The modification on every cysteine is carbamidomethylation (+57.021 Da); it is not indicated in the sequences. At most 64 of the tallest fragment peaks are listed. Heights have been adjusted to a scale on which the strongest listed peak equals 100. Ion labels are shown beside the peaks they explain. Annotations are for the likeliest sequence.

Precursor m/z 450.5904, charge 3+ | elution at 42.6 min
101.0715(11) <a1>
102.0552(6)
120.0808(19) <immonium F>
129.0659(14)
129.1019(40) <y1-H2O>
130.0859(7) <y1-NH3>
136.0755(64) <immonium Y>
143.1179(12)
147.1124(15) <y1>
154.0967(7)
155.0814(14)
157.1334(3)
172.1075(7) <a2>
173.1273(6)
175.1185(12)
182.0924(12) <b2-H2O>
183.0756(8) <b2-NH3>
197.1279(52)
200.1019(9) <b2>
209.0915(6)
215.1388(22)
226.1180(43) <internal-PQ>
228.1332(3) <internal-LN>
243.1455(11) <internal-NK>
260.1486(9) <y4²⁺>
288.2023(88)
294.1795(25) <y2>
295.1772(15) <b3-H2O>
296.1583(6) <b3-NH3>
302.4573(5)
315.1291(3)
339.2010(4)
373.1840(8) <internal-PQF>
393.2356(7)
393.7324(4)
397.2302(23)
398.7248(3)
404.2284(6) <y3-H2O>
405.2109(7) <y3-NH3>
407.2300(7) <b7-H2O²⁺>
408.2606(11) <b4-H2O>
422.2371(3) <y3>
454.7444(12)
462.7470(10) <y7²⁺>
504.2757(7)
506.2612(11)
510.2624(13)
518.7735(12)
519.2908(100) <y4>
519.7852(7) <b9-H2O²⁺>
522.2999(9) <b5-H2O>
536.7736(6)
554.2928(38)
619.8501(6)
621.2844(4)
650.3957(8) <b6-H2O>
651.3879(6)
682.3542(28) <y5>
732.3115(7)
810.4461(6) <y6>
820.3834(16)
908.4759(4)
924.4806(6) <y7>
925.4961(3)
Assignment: QALLNKYPQFK (high)
Modifications: none
Elemental formula: C64H100N16O16
Matched intensity: 55%
Bond coverage: 8 of 10
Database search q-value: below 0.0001
Protein: Epoxide hydrolase (EH1, B3U0E6)
Location: 107-117
Taxon: Nasonia vitripennis
Precursor neutral mass: 1348.749 Da

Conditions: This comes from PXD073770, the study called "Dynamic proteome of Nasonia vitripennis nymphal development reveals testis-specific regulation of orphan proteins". Source species: Nasonia vitripennis. The peptides result from digestion with trypsin. Acquired on Q Exactive HF.